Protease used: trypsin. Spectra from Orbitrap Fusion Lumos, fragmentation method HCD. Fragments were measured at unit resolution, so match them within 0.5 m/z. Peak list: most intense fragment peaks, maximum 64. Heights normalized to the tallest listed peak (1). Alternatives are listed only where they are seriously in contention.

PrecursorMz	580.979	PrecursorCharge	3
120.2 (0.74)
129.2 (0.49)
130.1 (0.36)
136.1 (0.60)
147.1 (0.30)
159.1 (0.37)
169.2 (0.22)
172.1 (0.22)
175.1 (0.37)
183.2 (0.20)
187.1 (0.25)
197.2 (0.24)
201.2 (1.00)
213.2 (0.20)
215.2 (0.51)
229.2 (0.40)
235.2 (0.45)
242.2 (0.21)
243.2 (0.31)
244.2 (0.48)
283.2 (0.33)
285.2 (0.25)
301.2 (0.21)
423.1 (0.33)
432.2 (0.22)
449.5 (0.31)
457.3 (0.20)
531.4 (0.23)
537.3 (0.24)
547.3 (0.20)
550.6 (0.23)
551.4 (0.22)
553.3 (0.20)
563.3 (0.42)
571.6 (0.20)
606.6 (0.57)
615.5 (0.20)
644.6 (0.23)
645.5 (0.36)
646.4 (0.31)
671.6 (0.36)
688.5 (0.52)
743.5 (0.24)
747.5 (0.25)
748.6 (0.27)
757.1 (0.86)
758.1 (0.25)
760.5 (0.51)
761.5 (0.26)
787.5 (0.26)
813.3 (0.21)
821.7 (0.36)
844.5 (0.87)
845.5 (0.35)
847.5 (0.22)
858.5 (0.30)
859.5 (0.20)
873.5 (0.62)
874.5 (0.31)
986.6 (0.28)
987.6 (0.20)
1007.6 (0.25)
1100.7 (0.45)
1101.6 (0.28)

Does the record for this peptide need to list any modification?
No reportable modification.

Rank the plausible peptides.
* VEGNLQNLLDNLKDR [almost certain]

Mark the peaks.
175.1 is y1 +R, 531.4 is y4 +LKD, 645.5 is y5 +N, 760.5 is y6 +D, 873.5 is y7 +L, 986.6 is y8 +L, 1100.7 is y9 +N, 671.6 is y11++ +LQ, 757.1 is y13++ +GN, 821.7 is y14++ +E, 229.2 is b2 +VE, 743.5 is y6-NH3, 201.2 is a2, 761.5 is y6 isotope, 874.5 is y7 isotope, 987.6 is y8 isotope, 1101.6 is y9 isotope

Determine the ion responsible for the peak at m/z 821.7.
m/z 821.7 represents y14++, namely the last 14 residues (EGNLQNLLDNLKDR), charge 2+.

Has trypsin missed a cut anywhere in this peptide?
The peptide has 1, after K13.

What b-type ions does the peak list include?
b2.